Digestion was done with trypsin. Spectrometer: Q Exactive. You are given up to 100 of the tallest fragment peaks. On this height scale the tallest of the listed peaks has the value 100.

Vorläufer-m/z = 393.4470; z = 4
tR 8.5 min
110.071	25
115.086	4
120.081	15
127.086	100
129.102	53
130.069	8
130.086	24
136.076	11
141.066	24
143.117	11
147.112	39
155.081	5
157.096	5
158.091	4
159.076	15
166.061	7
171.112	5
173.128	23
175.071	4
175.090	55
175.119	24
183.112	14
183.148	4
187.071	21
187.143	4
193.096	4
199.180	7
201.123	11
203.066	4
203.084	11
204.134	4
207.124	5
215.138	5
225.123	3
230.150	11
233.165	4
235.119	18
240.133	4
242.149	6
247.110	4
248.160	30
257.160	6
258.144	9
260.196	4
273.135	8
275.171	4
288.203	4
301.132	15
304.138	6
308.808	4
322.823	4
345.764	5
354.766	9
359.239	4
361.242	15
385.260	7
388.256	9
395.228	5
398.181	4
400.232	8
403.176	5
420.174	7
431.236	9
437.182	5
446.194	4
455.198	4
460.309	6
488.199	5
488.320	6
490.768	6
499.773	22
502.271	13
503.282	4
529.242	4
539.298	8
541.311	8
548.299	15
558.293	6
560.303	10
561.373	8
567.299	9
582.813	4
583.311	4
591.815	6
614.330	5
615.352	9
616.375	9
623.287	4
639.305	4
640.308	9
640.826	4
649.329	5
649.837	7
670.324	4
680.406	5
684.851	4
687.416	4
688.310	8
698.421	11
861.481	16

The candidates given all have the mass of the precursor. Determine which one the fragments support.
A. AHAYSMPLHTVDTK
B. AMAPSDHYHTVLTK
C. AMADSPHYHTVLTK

Chosen: C (AMADSPHYHTVLTK). Matching b and y ions: 2 for A, 11 for B and 13 for C.

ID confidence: very high, 99%
Assigned peaks: 110.071 -> imm. H, 129.102 -> y1-H2O, 130.086 -> y1-NH3, 136.076 -> imm. Y, 147.112 -> y1, 175.090 -> a2, 203.084 -> b2, 230.150 -> y2-H2O, 248.160 -> y2, 361.242 -> y3, 398.181 -> internal PHY, 437.182 -> b8++, 460.309 -> y4, 490.768 -> y8-H2O++, 499.773 -> y8++, 539.298 -> y9-H2O++, 548.299 -> y9++, 582.813 -> y10-H2O++, 583.311 -> y10-H2O++ iso1, 591.815 -> y10++, 649.329 -> y11++, 649.837 -> y11++ iso1, 680.406 -> y6-H2O, 684.851 -> y12++, 698.421 -> y6, 861.481 -> y7